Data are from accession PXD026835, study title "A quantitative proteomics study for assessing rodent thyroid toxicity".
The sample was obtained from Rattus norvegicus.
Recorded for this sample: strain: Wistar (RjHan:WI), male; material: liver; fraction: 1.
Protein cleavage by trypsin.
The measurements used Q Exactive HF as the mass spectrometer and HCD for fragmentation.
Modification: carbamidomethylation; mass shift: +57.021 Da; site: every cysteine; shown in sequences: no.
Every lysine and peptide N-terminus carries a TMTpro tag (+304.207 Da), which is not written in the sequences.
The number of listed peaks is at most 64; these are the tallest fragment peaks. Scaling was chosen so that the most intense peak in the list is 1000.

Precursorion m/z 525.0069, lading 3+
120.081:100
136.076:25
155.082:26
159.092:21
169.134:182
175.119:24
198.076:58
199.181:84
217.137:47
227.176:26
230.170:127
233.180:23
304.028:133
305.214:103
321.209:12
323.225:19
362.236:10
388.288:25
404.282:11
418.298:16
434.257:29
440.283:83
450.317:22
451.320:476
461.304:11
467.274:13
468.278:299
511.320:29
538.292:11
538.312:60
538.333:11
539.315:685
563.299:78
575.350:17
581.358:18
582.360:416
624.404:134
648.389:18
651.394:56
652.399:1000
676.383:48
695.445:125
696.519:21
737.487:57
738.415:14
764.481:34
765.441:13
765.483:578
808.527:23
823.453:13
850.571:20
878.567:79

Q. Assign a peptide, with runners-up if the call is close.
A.
* YALLLLMK [very high]

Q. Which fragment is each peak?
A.
- b3, 652.40
- b2, 539.32
- b4, 765.48
- y1, 451.32
- y2, 582.36
- b1, 468.28
- a3, 624.40
- y3, 695.45
- cleaved tag, 305.21
- int. LL-CO, 199.18
- a1, 440.28
- b5, 878.57
- a4, 737.49
- a2, 511.32
- int. LL, 227.18
- imm. Y, 136.08
- y4, 808.53
- a5, 850.57